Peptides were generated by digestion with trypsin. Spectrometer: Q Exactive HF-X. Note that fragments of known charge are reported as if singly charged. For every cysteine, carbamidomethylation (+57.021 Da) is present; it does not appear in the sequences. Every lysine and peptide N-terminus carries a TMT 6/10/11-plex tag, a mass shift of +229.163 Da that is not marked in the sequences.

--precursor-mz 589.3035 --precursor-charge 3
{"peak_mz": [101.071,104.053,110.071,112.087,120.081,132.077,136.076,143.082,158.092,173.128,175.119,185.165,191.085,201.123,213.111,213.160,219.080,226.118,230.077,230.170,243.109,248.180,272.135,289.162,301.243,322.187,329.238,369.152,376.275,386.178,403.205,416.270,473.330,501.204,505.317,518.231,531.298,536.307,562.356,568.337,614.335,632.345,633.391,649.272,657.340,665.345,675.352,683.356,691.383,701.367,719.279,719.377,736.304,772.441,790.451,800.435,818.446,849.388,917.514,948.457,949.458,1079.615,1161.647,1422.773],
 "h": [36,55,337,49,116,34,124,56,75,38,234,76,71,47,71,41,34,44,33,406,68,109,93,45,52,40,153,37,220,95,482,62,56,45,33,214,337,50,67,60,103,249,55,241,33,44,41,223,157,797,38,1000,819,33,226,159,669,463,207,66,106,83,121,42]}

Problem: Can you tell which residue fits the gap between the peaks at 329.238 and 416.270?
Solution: The two peaks differ by 87.032; this matches serine (S), residue mass 87.032.

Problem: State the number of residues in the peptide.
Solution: Residue count: 14.

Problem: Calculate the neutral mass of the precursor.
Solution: The calculation (m/z − 1.00728) × 3 returns 1764.889 Da.

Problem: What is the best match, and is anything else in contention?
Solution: VSDTSVVLSMDNNR
Assignment confidence: 0.99

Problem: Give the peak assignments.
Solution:
104.053  M immonium
112.087  R-NH3 immonium
158.092  y1-NH3
173.128  internal-LS-CO
175.119  y1
185.165  internal-VL-CO
191.085  internal-SM-CO
201.123  internal-LS
213.160  internal-VL
219.080  internal-SM
230.077  internal-DN
230.170  cleaved tag
272.135  y2-NH3
289.162  y2
301.243  a1
329.238  b1
386.178  y3-NH3
403.205  y3
416.270  b2
501.204  y4-NH3
518.231  y4
531.298  b3
614.335  b4-H2O
632.345  b4
649.272  y5
691.383  a5
701.367  b5-H2O
719.279  y6-NH3
719.377  b5
736.304  y6
790.451  a6
800.435  b6-H2O
818.446  b6
849.388  y7
917.514  b7
948.457  y8

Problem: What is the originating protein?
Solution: Keratin, type II cytoskeletal 5 (KRT5, P13647), residues 318 to 331; the same sequence is also encoded elsewhere (other genes: 1).

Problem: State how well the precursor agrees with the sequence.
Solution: Calculated m/z 589.3032 implies an error of +0.4 ppm.